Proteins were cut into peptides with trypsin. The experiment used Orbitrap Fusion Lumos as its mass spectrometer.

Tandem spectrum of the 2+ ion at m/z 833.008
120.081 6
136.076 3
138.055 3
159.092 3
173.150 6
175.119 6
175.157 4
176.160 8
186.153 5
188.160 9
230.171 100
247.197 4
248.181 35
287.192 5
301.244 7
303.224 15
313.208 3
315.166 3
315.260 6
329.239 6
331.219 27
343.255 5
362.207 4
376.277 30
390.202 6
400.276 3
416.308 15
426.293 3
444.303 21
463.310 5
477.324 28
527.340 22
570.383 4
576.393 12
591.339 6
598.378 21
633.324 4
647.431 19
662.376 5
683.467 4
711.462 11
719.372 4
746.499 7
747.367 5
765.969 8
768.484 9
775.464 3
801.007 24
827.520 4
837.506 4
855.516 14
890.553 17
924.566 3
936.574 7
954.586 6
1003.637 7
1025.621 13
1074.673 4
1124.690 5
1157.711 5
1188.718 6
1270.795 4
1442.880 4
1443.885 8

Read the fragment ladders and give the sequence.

Precursor m/z = 833.008, charge = 2+, neutral mass = 1664.001 Da.

y-ion ladder, read starting at the C-terminus, from H2O plus a proton (19.018):
y1 376.277: +357.259 = K(+229.16)
y2 477.324: +101.047 = T
y3 576.393: +99.069 = V
y4 647.431: +71.038 = A
y5 746.499: +99.068 = V
y7 890.553: +144.054 = possibly G + S
y8 1003.637: +113.084 = L/I
y9 1074.673: +71.036 = A
Subtract the last y ion from the whole peptide (MH+): 590.34 = a stretch of undetermined residues

b series, reading in from the N-terminus, initial value a proton (1.007):
b1 331.219: +330.212 = T with the terminal +229.16
b2 444.303: +113.084 = L/I
b3 591.339: +147.036 = M(+15.99)
b4 662.376: +71.037 = A
b5 775.464: +113.088 = L/I

So far the sequence reads (+229.16)-TLM(+15.99)AL[144.054]VAVTK(+229.16), with masses in place of the unread parts. L stands for leucine or isoleucine, which have the same mass.

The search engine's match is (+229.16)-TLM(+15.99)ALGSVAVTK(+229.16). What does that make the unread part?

The gap of 144.054 is GS, calculated 144.053.
The peptide's calculated mass is 1663.995 Da.

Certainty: 99%
Ions assigned: tag ion = 230.171 | a1 = 303.224 | internal-GSVA = 315.166 | b1 = 331.219 | y1 = 376.277 | a2 = 416.308 | b2-H2O = 426.293 | b2 = 444.303 | y2 = 477.324 | b3-CH4SO = 527.340 | y3 = 576.393 | b3 = 591.339 | b4-CH4SO = 598.378 | y4 = 647.431 | b4 = 662.376 | b5-CH4SO = 711.462 | y5 = 746.499 | b6-CH4SO = 768.484 | b5 = 775.464 | p-CH4SO++ = 801.007 | b7-CH4SO = 855.516 | y7 = 890.553 | b8-CH4SO = 954.586 | y8 = 1003.637 | b9-CH4SO = 1025.621 | y9 = 1074.673 | b10-CH4SO = 1124.690 | y10-CH4SO = 1157.711 | y11-CH4SO = 1270.795